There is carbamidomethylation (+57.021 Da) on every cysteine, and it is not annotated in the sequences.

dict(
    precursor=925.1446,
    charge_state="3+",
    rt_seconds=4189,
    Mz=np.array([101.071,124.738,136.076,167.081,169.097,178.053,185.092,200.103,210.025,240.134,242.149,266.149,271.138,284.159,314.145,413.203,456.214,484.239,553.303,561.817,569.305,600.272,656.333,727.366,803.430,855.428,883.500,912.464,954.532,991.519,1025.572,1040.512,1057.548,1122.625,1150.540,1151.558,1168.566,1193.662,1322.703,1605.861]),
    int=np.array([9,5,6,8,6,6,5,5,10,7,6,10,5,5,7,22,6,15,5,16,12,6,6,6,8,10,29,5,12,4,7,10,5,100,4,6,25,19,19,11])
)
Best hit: AAQGQLSAQGGAQPSVEAPAAPRPTATQL (99%)
Elemental formula: C117H193N37O41
Precursor error: -1.3 ppm
Matched intensity: 91%
Backbone bonds with an ion: 15 of 28
Source protein: Mitochondrial glutamate carrier 1 (SLC25A22, Q9H936)
Location: 145-173
Observed mass: 2772.412 Da
Order not fixed by the main ion series: A1-Q3, G4-Q5, G11-A12, P14-V16, P22-L29
Annotated peaks: 101.07 immonium Q, 167.08 internal PS-H2O, 169.10 internal AP, 185.09 internal PS, 200.10 internal AQ, 240.13 internal APA, 242.15 y(2)-H2O+, 266.15 internal PSV-H2O, 271.14 b(3)+, 284.16 internal PSV, 314.15 internal QGQ, 413.20 internal PSVE, 456.21 b(5)+, 484.24 internal PSVEA, 553.30 y(11)-NH3++, 561.82 y(11)++, 569.31 b(6)+, 656.33 b(7)+, 727.37 b(8)+, 803.43 y(16)++, 855.43 b(9)+, 883.50 y(8)+, 912.46 b(10)+, 954.53 y(9)+, 1025.57 y(10)+, 1040.51 b(12)+, 1122.63 y(11)+, 1150.54 b(13)-H2O+, 1151.56 b(13)-NH3+, 1168.57 b(13)+, 1193.66 y(12)+, 1322.70 y(13)+, 1605.86 y(16)+

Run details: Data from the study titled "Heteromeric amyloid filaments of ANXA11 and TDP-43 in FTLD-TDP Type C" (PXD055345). The sample was sourced from Homo sapiens. Sample conditions: material: prefrontal cortex, sarkosyl-insoluble filament extract; clinical group: FTLD-TDP type C; extract: sarkosyl-insoluble, chymotrypsin digest; fraction: 4. Protein cleavage by chymotrypsin. The spectra come from Q Exactive Plus, and fragmentation was by HCD.